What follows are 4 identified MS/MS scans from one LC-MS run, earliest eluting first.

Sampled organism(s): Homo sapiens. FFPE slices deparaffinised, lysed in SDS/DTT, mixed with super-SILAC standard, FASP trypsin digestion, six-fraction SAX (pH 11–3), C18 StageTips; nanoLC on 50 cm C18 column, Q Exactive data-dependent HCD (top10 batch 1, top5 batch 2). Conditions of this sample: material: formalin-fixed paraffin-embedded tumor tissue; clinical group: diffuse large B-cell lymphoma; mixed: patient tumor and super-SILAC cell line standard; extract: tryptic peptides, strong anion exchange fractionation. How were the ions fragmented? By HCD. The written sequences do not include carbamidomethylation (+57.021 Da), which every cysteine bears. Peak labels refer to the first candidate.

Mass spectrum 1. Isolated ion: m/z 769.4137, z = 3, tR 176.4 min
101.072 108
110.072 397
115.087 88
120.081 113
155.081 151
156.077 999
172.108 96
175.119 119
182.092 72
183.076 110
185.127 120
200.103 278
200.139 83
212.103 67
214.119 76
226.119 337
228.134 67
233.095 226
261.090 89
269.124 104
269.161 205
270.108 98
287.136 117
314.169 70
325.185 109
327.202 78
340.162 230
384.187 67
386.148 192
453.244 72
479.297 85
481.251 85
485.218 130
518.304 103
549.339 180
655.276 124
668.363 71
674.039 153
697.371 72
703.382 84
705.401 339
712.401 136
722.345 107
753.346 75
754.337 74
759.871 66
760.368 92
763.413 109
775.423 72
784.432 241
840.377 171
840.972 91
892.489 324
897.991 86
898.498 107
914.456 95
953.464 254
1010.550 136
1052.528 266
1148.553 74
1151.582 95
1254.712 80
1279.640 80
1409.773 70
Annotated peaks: 156.077 y1 +H | 269.161 y2 +L | 479.297 y4 +PL | 892.489 y8 | 1409.773 y13 | 705.401 y13++ | 784.432 y15++ +GT | 840.972 y16++ +L | 897.991 y17++ +N | 1010.550 y19++ +PQ | 674.039 y19+++ | 200.103 b2 +QA | 287.136 b3 +S | 384.187 b4 +P | 325.185 y6-H2O++ | 775.423 y15-H2O++ | 182.092 b2-H2O | 183.076 b2-NH3 | 269.124 b3-H2O | 270.108 b3-NH3 | 722.345 b7-NH3 | 101.072 a1 | 172.108 a2 | 763.413 prec-H2O+++ | 155.081 internal PG | 200.139 internal NL-CO | 226.119 internal PQ | 228.134 internal NL | 340.162 internal PQN | 453.244 internal PQNL | 518.304 internal PGLLH | 110.072 Imm-H | 898.498 y17++ M+1
Top hit: QASPQNLGTPGLLHPQTSPLLH
Certainty: near certain, 99%
Molecular formula: C102H164N30O31; Monoisotopic mass: 2305.2179 Da; Intensity explained: 62%; Observed mass: 2305.219 Da

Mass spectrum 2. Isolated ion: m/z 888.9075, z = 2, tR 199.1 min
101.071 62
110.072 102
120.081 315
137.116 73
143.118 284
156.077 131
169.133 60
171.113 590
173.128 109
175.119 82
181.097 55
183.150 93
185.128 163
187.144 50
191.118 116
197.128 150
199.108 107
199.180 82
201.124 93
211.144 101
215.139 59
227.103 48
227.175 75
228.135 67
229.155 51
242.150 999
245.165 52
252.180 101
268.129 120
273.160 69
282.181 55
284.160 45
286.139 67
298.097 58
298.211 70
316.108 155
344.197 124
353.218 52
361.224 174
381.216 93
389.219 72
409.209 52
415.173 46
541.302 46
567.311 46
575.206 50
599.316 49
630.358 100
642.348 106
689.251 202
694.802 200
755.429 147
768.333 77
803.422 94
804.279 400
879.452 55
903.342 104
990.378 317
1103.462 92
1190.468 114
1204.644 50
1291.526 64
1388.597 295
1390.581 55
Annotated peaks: 156.077 y1 +H | 316.108 y2 +C | 415.173 y3 +V | 575.206 y4 +C | 689.251 y5 +N | 804.279 y6 +N(+0.98) | 903.342 y7 +V | 990.378 y8 +S | 1103.462 y9 +I | 1388.597 y12 +PTS | 694.802 y12++ | 768.333 y13++ +F | 171.113 b2 +GI | 242.150 b3 +A | 389.219 b4 +F | 298.097 y2-H2O | 143.118 a2 | 361.224 a4 | 173.128 internal SI-CO | 181.097 internal PT-H2O | 185.128 internal IA | 199.108 internal PT | 201.124 internal SI | 268.129 internal PTS-H2O | 286.139 internal PTS | 110.072 Imm-H | 120.081 Imm-F
Top hit: GIAFPTSISVN(+0.98)NCVCH
Certainty: near certain, 98%
Molecular formula: C75H117N21O25S2; Monoisotopic mass: 1775.7971 Da; Intensity explained: 66%; Observed mass: 1775.800 Da

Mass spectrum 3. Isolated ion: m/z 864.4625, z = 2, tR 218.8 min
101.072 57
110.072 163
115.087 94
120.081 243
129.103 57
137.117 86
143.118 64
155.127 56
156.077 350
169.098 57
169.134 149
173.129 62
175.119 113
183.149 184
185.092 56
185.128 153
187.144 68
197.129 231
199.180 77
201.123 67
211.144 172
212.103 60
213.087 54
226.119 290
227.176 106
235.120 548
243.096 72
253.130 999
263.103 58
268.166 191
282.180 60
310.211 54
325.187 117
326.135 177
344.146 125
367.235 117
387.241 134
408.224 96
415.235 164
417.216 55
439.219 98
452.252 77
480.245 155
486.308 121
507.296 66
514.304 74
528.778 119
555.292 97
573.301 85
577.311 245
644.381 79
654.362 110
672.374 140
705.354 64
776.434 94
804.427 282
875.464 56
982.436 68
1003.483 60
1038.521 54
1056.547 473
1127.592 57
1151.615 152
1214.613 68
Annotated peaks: 156.077 y1 +H | 253.130 y2 +P | 577.311 y5 +PQV | 480.245 y9++ | 1056.547 y10 +P | 528.778 y10++ | 1127.592 y11 +A | 1214.613 y12 +S | 197.129 b2 +VP | 310.211 b3 +L | 367.235 b4 +G | 514.304 b5 +F | 672.374 b7 +SA | 1038.521 b11 | 1151.615 b12 +L | 235.120 y2-H2O | 555.292 y11-H2O++ | 654.362 b7-H2O | 169.134 a2 | 486.308 a5 | 644.381 a7 | 169.098 internal AP | 183.149 internal PL-CO | 185.092 internal PD-CO | 211.144 internal PL | 213.087 internal PD | 226.119 internal PQ | 268.166 internal PLG | 325.187 internal PQV | 415.235 internal PLGF | 573.301 internal PLGFSA | 101.072 Imm-Q | 110.072 Imm-H | 120.081 Imm-F
Top hit: VPLGFSAPPDGLPQVPH
Certainty: near certain, 99%
Molecular formula: C81H122N20O22; Monoisotopic mass: 1726.9043 Da; Intensity explained: 70%; Observed mass: 1726.910 Da

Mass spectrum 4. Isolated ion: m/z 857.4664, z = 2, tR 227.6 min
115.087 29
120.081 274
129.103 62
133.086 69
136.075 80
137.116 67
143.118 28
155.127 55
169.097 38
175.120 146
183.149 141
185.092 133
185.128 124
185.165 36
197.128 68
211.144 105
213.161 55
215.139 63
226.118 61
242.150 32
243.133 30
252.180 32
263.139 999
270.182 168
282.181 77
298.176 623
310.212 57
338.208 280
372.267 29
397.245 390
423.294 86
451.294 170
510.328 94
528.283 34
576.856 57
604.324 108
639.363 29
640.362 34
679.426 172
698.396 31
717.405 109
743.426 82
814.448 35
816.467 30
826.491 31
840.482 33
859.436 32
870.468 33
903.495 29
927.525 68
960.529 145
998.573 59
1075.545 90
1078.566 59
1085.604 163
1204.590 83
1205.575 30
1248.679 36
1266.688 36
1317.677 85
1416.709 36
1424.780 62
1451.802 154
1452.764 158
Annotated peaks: 263.139 y2 +PF | 604.324 y5 +RGQ | 717.405 y6 +L | 816.467 y7 +V | 903.495 y8 +S | 960.529 y9 +G | 1075.545 y10 +D | 1204.590 y11 +E | 1317.677 y12 +L | 185.092 b2 +(+42.01)-AA | 298.176 b3 +L | 397.245 b4 +V | 510.328 b5 +L | 639.363 b6 +E | 1266.688 b12 | 1451.802 b14 +GQ | 1248.679 b12-H2O | 270.182 a3 | 185.128 internal AL | 185.165 internal LV-CO | 213.161 internal LV | 215.139 internal LE-CO | 226.118 internal QP | 243.133 internal LE | 120.081 Imm-F
Top hit: (+42.01)-AALVLEDGSVLRGQPF
Certainty: near certain, 99%
Molecular formula: C77H124N20O24; Monoisotopic mass: 1712.9097 Da; Intensity explained: 58%; Observed mass: 1712.918 Da